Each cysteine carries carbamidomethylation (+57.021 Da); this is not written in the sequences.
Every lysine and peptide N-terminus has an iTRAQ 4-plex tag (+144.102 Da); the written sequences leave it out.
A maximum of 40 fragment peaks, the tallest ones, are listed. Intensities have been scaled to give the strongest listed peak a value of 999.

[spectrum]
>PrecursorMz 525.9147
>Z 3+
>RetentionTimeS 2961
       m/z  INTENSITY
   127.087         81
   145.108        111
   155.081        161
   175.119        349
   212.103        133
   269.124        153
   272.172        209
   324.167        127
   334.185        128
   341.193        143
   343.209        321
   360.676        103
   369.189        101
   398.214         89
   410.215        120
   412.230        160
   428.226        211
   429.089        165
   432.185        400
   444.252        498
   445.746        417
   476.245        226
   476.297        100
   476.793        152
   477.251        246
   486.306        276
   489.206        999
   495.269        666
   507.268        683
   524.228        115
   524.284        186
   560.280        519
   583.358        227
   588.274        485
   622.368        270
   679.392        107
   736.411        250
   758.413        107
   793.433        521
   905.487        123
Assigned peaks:
127.087	internal-PG-CO
145.108	tag ion
155.081	internal-PG
175.119	y1
212.103	internal-PGG
269.124	internal-PGGG
343.209	y3
360.676	y6 2+
412.230	y4-H3PO4
432.185	b3
445.746	y10-H3PO4 2+
489.206	b4
560.280	a5
588.274	b5
622.368	y6-H3PO4
679.392	y7-H3PO4
736.411	y8-H3PO4
793.433	y9-H3PO4
Leading candidate: DGDGVPGGGPLS[+79.9663]PAR
Est. probability: 99%
Could also be: none
Chemical formula: C60[13C]3H103N19[15N]O25P; Theoretical neutral mass: 1574.7212 Da; Source protein: Rho guanine nucleotide exchange factor 1 (ARHGEF1, Q92888); Position in protein: 852-866; Taxon: Homo sapiens; Observed mass: 1574.722 Da; Stretches of unproven order: D1-D3, P6-G9, P10-S12, P13-A14

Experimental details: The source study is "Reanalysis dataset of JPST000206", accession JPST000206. The sample material stems from Homo sapiens. Quantitative phosphoproteomics comparing a metastatic clone of the colorectal cancer cell line HCT116 with its non-metastatic parent clone. Conditions of this sample: strain: HCT116; material: cells; extract: IMAC phosphopeptide enrichment; itraq mix: metastatic clone (116, 117) and non-metastatic parent clone (114, 115). Protease: trypsin. Mass spectrometer used: LTQ Orbitrap Velos.